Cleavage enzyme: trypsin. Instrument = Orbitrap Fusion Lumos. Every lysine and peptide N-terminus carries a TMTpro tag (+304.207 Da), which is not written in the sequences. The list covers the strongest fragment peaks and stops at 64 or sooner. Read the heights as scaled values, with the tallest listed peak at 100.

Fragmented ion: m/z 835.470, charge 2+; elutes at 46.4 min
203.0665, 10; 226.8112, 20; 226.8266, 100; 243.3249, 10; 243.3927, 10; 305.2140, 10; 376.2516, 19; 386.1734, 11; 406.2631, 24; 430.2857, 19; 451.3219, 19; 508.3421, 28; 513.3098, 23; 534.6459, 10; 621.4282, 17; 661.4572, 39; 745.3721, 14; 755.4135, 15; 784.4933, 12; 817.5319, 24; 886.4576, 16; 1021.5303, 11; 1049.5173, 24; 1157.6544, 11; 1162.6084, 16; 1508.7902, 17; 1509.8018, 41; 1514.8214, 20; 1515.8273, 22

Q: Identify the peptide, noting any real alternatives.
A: AHQNMYIGK
Assignment confidence: 0.99
Runners-up: nothing close

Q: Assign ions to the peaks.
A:
305.2140	intact tag
376.2516	b1
451.3219	y1
508.3421	y2
513.3098	b2
621.4282	y3
755.4135	b4
784.4933	y4
886.4576	b5
1021.5303	a6
1049.5173	b6
1162.6084	b7

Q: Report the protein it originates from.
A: Glutathione hydrolase proenzyme (ggt, Q6MHR2), residues 119 to 127.